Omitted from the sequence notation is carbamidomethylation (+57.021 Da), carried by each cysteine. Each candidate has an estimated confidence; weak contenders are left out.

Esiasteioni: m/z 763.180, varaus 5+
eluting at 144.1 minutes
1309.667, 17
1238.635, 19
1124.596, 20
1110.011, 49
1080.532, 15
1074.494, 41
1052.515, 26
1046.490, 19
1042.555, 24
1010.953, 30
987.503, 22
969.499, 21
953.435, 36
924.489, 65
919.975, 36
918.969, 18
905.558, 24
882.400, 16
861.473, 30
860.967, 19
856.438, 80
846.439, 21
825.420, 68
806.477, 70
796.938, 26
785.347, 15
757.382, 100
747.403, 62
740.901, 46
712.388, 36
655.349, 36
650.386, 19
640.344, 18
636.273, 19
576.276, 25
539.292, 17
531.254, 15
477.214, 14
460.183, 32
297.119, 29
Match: AKEYGAFDAVVSEHWSQGGAGAVALANSLVNATTGHPK as its M+1 isotope [leaning]; or AKEYGAFDAVVSEHWSQ[+0.9840]GGAGAVALANSLVNATTGHPK [doubtful]
The 1 Da shift has two readings: isotope or deamidation.
Protein match: formate--tetrahydrofolate ligase (CELE_K07E3.4, Q21284)
Taxon: Caenorhabditis elegans
Precursor neutral mass: 3810.864 Da (M+1 peak)
Peak assignments (top candidate): 539.292 is y5 | 640.344 is y6 | 825.420 is y8 | 924.489 is y9 | 1124.596 is y11 | 1238.635 is y12 | 1309.667 is y13 | 655.349 is y13(2+) | 747.403 is y15(2+) | 796.938 is y16(2+) | 860.967 is y18(2+) | 882.400 is b8 | 953.435 is b9 | 477.214 is b9(2+) | 1052.515 is b10 | 1074.494 is b21(2+) | 1110.011 is b22(2+) | 531.254 is b5-H2O | 861.473 is y18(2+) 13C

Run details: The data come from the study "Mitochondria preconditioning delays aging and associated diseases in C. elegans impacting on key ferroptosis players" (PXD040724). Species of origin: Caenorhabditis elegans. Recorded for this sample: material: whole worms; extract: tryptic digest of worm lysate. Cleaved with trypsin. The spectra were recorded on Q Exactive.